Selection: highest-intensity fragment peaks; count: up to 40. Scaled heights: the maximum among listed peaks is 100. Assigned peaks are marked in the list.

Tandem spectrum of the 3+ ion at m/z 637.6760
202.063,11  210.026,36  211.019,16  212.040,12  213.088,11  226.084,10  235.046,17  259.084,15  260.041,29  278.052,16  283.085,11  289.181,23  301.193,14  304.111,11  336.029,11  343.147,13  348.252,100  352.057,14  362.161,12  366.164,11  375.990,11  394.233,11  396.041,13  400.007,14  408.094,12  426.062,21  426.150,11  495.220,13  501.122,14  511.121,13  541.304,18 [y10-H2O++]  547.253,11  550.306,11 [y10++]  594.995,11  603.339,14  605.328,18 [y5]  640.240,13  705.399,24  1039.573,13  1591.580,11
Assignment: IWGAPTWPANLVETISR, 60%

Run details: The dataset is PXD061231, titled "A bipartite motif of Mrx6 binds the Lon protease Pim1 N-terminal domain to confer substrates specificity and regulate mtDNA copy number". Source organism: Saccharomyces cerevisiae. Recorded for this sample: material: mitochondria. Digest: trypsin. Instrument of acquisition: impact II. Charge deconvolution was applied to those fragments whose charge was readable.